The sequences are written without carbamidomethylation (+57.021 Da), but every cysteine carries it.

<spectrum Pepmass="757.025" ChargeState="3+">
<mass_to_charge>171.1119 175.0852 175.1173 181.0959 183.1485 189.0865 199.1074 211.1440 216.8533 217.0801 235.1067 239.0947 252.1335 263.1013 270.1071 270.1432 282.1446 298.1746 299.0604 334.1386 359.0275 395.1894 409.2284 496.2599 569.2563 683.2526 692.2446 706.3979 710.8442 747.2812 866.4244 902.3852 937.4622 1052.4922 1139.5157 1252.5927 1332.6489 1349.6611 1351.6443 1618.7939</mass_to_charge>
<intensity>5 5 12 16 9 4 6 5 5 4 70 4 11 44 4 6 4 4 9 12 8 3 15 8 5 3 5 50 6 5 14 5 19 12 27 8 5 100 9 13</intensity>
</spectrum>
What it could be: {"DFASETPTAPLSDACPLSPHR": "very high, 99%"}
PTMs: only the fixed ones; Molecular formula: C97H149N27O34S; Theoretical neutral mass: 2268.0481 Da; Bonds covered: 14 of 20; Taxon: Rattus norvegicus
Annotation: {"171.11": "internal TP-CO", "175.12": "y1", "181.10": "internal TP-H2O", "183.15": "internal PL-CO", "189.09": "internal SE-CO", "199.11": "internal TP", "211.14": "internal PL", "217.08": "internal SE", "235.11": "a2", "252.13": "internal PTA-H2O", "263.10": "b2", "270.14": "internal PTA", "298.17": "internal PLS", "334.14": "b3", "409.23": "y3", "496.26": "y4", "706.40": "y6", "710.84": "y13++", "866.42": "y7", "902.39": "b9-H2O", "937.46": "y8", "1052.49": "y9", "1139.52": "y10", "1252.59": "y11", "1332.65": "y12-NH3", "1349.66": "y12", "1618.79": "y15"}

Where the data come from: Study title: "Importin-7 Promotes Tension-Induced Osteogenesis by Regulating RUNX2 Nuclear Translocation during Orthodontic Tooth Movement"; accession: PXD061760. The biological source of the sample is Rattus norvegicus. Sample conditions: material: bone marrow mesenchymal stem cells (lysate); pull-down: anti-IPO7 antibody; extract: immunoprecipitate. The enzyme used for digestion was trypsin. The mass spectrometer was Q Exactive. These are deconvoluted peaks, so an ion of higher charge, the precursor included, can appear at its 1+ m/z.